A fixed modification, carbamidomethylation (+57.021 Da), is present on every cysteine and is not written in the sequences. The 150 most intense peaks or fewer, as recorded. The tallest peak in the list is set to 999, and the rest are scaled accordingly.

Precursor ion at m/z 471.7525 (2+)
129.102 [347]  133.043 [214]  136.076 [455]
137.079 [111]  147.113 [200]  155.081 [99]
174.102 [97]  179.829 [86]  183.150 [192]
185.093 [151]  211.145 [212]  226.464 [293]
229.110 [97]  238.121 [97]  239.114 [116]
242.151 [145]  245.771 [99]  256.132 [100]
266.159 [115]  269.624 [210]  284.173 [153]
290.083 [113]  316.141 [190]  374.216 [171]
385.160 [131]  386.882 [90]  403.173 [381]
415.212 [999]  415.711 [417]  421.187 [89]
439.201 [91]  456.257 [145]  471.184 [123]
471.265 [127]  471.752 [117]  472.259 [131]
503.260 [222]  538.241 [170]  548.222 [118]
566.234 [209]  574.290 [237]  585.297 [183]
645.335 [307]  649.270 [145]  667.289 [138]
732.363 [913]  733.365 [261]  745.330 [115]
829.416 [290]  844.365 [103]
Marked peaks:
374.216,y4
503.260,y5 +E
574.290,y6 +A
645.335,y7 +A
732.363,y8 +S
829.416,y9 +P
415.212,y9(2+)
211.145,b2 +LP
183.150,a2
471.752,prec(2+)
415.711,y9(2+) 13C
733.365,y8 13C
Peptide call: LPSAAEAGAR
Assignment confidence: very high
Calculated monoisotopic mass: 941.4930 Da | Mass error: -2.8 ppm | Backbone bonds with an ion: 6 of 9 | Residues the ladder does not order: A7-R10

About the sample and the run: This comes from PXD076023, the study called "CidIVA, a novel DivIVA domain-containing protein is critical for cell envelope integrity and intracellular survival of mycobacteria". Conditions of this sample: organism: Mycobacterium smegmatis; material: cell lysate immunoprecipitate; treatment: anti-FLAG pull-down; time: 12 h growth. The peptides result from digestion with trypsin. Spectra from orbitrap, fragmentation method HCD.